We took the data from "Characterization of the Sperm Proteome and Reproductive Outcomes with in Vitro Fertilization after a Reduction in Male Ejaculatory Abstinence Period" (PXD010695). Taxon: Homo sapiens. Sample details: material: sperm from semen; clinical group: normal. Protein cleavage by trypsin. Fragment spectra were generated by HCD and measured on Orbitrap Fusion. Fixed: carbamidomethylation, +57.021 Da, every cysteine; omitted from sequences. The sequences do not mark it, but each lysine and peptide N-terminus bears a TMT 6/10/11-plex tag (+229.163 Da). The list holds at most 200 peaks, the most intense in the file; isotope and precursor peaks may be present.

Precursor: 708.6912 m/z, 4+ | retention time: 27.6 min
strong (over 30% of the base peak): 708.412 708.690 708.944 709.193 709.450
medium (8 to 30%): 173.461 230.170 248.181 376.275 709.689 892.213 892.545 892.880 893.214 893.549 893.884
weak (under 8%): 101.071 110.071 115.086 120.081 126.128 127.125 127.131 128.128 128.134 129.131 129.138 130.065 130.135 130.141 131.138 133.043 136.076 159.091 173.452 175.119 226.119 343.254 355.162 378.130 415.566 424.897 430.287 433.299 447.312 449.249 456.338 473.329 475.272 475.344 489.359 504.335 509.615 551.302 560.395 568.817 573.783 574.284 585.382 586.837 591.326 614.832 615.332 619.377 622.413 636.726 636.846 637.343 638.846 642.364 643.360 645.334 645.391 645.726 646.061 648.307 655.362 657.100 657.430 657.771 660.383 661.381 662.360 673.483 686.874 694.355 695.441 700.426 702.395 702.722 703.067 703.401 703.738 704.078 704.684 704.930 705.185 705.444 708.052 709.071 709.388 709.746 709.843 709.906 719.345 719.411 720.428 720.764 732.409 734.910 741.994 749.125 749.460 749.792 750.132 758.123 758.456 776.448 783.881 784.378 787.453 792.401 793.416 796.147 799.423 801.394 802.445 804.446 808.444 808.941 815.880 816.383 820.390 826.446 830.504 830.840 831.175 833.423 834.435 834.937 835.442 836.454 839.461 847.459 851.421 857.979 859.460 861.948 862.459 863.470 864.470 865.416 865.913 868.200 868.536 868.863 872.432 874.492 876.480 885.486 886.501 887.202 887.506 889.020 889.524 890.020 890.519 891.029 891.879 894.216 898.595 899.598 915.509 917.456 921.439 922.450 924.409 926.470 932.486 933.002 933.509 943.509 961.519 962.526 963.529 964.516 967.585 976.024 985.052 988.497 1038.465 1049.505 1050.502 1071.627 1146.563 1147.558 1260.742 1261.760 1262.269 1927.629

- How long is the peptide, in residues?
  Residues: 16.

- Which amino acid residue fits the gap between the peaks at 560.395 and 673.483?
  The interval measures 113.088 and matches leucine or isoleucine (L/I), residue mass 113.084.

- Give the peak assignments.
  101.071 imm(Q), 126.128 reporter ion, 127.125 reporter ion, 127.131 reporter ion, 128.128 reporter ion, 128.134 reporter ion, 129.131 reporter ion, 129.138 reporter ion, 130.135 reporter ion, 130.141 reporter ion, 131.138 reporter ion, 136.076 imm(Y), 230.170 intact tag, 343.254 b1, 376.275 y1, 430.287 y2-NH3, 447.312 y2, 456.338 b2, 560.395 y3, 585.382 b3, 645.391 b10^3, 645.726 b10^3 13C, 646.061 b10^3 13C2, 657.100 y11^3, 657.430 y11^3 13C, 657.771 y11^3 13C2, 673.483 y4, 695.441 y12^3, 708.690 precursor^4, 708.944 precursor^4 13C, 709.193 precursor^4 13C2, 709.450 precursor^4 13C3, 720.428 b12^3, 720.764 b12^3 13C, 732.409 b8^2, 741.994 y9^2, 758.123 b13^3, 758.456 b13^3 13C, 830.504 y15^3, 830.840 y15^3 13C, 831.175 y15^3 13C2, 863.470 b5, 864.470 b5 13C, 898.595 y6, 899.598 y6 13C, 967.585 b10^2, 1071.627 b12-NH3^2

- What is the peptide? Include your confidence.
  LLEYDKENIKPQILAK [99%]

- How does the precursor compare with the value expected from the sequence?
  The error is +0.5 ppm relative to the theoretical m/z of 708.6909.

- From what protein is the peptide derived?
  Dynein axonemal heavy chain 6 (DNAH6, Q9C0G6), residues 2841 to 2856.

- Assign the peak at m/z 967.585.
  The signal at m/z 967.585 is annotated b10^2: the first 10 residues (LLEYDKENIK), charge 2+.

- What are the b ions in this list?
  b1, b2, b3, b5, b8, b10, b12 and b13.